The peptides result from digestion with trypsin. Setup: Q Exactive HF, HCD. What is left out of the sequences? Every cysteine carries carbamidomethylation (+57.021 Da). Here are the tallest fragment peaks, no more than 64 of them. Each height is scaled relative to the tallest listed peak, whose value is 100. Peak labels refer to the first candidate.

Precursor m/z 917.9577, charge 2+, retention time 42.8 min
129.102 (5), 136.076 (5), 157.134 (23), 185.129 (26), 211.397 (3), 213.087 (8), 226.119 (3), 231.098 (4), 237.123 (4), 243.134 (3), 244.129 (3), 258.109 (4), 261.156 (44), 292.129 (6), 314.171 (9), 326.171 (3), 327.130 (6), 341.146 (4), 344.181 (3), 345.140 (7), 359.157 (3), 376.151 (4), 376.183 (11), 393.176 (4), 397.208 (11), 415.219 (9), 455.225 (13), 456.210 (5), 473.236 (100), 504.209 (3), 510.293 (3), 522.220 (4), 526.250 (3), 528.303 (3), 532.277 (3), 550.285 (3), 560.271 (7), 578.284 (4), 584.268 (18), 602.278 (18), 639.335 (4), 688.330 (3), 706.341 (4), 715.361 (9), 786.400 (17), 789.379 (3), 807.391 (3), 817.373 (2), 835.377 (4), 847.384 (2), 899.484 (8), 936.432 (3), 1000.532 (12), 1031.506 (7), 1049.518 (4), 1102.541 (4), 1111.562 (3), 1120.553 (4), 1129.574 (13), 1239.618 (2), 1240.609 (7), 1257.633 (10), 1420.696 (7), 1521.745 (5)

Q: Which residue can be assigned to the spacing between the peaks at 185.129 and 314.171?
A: Peak-to-peak difference 129.042; matches glutamate (E), residue mass 129.043.

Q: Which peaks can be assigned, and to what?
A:
y1-H2O	129.102
immonium Y	136.076
a2	157.134
b2	185.129
internal PN(+0.98)	213.087
internal ET	231.098
internal LE	243.134
y2-NH3	244.129
internal QE	258.109
y2	261.156
internal YQ	292.129
b3	314.171
internal LET-H2O	326.171
internal PN(+0.98)N	327.130
internal LET	344.181
y3-NH3	359.157
y3	376.183
internal TYQ	393.176
b4-H2O	397.208
b4	415.219
y4-H2O	455.225
y4-NH3	456.210
y4	473.236
internal ETYQ	522.220
a5	550.285
b5-H2O	560.271
b5	578.284
y5-H2O	584.268
y5	602.278
b6-H2O	688.330
b6	706.341
y6	715.361
y7	786.400
a7	807.391
b7-H2O	817.373
b7	835.377
y8	899.484
b8	936.432
y9	1000.532
b9-H2O	1031.506
b9	1049.518
b10-H2O	1102.541
y10-H2O	1111.562
b10	1120.553
y10	1129.574
y11-H2O	1239.618
y11-NH3	1240.609
y11	1257.633
y12	1420.696
y13	1521.745

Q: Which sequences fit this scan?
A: ALETYQETLAIEPN(+0.98)NK (90%) or ALETYQETLAIEPNN(+0.98)K (10%)

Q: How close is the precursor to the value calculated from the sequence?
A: Theoretical m/z = 917.9571, thus error = +0.7 ppm.

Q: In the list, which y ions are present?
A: y2, y3, y4, y5, y6, y7, y8, y9, y10, y11, y12 and y13.

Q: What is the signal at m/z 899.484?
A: For m/z 899.484, the assignment is y8: the last 8 residues (LAIEPNNK), charge 1+.